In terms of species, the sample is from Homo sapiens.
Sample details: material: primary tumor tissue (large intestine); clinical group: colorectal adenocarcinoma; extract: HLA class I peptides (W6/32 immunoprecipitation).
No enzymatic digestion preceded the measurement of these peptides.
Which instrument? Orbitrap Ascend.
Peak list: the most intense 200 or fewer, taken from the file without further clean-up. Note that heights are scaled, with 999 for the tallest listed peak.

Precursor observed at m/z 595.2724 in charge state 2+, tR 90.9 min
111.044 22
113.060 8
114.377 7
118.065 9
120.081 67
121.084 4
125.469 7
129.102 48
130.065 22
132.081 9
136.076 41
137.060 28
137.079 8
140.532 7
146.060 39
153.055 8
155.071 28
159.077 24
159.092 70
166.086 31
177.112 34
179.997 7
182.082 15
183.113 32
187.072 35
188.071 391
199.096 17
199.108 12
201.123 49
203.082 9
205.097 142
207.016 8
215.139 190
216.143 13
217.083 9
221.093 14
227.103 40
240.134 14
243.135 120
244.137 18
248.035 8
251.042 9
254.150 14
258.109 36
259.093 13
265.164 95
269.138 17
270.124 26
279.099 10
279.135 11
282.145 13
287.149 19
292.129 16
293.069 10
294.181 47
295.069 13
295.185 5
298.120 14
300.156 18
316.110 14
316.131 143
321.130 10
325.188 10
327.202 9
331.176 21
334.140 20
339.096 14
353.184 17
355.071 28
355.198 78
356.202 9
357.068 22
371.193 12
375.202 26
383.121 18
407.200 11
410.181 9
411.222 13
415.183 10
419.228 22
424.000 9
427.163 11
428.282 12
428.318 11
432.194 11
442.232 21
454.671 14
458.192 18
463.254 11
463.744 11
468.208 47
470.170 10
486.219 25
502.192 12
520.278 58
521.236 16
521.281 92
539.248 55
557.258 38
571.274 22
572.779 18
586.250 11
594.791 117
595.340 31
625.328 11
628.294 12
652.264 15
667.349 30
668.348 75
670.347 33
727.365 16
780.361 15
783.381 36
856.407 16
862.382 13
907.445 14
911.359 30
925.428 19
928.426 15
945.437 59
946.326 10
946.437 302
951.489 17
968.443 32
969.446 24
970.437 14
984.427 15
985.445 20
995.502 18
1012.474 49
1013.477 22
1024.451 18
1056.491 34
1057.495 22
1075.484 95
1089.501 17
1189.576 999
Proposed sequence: EVAADALGEEW
Chance of being right: 0.99
Modifications: none; Error: +0.3 ppm; Matched intensity: 14%; Bonds covered: 8 of 10; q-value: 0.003; Source protein: Small ribosomal subunit protein eS6 (RPS6, P62753); Residues: 35-45; Protein's organism: Homo sapiens; Observed mass: 1188.530 Da; Residues whose order the peaks leave open: E1-A3
Marked peaks:
* 159.092 = imm(W)
* 201.123 = a2
* 205.097 = y1
* 282.145 = b3-H2O
* 300.156 = b3
* 316.131 = y2-H2O
* 334.140 = y2
* 353.184 = b4-H2O
* 371.193 = b4
* 468.208 = b5-H2O
* 486.219 = b5
* 502.192 = y4-H2O
* 539.248 = b6-H2O
* 557.258 = b6
* 670.347 = b7
* 727.365 = b8
* 856.407 = b9
* 985.445 = b10